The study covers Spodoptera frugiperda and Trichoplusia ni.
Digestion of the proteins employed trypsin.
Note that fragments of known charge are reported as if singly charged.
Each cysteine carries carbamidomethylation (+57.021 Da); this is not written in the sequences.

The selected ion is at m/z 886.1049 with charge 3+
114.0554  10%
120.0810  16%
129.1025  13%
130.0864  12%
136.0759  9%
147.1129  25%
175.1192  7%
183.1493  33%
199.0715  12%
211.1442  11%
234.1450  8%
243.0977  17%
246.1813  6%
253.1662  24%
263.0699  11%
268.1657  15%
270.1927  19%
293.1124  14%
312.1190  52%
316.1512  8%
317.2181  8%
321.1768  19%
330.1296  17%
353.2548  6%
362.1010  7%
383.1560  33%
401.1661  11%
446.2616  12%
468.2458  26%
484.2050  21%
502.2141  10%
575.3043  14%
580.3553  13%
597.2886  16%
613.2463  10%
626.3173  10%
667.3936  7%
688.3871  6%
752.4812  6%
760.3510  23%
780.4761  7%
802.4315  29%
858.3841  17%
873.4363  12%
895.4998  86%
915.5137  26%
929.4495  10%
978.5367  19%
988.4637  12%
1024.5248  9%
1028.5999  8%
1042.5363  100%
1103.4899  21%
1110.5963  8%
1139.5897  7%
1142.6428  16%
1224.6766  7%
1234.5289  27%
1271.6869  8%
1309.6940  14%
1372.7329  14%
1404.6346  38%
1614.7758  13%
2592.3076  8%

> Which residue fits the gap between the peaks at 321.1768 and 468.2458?
The separation is 147.0690, consistent with phenylalanine (F) at residue mass 147.0684.

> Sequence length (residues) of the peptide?
It contains 24 residues.

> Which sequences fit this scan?
  IRPGGVSLDM(+15.99)PLGLMDDIYEFSSK - 99%

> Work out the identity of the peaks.
imm. F (120.08); y1-H2O (129.10); y1-NH3 (130.09); imm. Y (136.08); y1 (147.11); b3-H2O++ (175.12); internal PL-CO (183.15); internal PL (211.14); y2 (234.15); b2-NH3 (253.17); internal DM(+15.99) (263.07); internal PLG (268.17); b2 (270.19); internal YE (293.11); internal SLD (316.15); y3 (321.18); internal MDD (362.10); y4 (468.25); b6 (580.36); y5 (597.29); b7 (667.39); a8 (752.48); y6 (760.35); b8 (780.48); y7 (873.44); b9 (895.50); b10-CH4SO (978.54); y8 (988.46); b10-H2O (1024.52); b10 (1042.54); y9 (1103.49); b11 (1139.59); y10 (1234.53); b13 (1309.69); y12 (1404.63); y14 (1614.78)